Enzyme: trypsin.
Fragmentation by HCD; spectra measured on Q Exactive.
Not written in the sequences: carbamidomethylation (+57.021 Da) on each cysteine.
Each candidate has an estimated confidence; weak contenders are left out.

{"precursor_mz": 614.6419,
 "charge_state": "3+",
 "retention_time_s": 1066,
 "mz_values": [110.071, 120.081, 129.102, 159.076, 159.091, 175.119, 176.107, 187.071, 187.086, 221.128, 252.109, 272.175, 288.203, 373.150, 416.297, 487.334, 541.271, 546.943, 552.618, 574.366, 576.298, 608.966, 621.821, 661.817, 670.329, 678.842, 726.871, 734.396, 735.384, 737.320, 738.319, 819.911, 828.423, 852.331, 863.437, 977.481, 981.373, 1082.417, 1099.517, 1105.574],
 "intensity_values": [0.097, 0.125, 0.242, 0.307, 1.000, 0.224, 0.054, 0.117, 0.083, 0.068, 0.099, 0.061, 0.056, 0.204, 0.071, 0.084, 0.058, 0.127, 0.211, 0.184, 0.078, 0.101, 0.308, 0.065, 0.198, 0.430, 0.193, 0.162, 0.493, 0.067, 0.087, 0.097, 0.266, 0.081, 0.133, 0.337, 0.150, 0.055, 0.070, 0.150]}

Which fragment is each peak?
175.119 → y1 +R
416.297 → y3 +IK
487.334 → y4 +A
574.366 → y5 +S
734.396 → y6 +C
863.437 → y7 +E
977.481 → y8 +N
1105.574 → y9 +K
621.821 → y10++ +H
678.842 → y11++ +N
735.384 → y12++ +L
828.423 → y13++ +W
552.618 → y13+++
576.298 → y14+++ +A
187.071 → b2 +DA
373.150 → b3 +W
670.329 → y11-NH3++
726.871 → y12-NH3++
819.911 → y13-NH3++
159.076 → a2
608.966 → prec-NH3+++
252.109 → internal NH
110.071 → imm(H)
159.091 → imm(W)

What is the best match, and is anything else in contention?
- DAWLNHKNECSAIKR - almost certain, 99%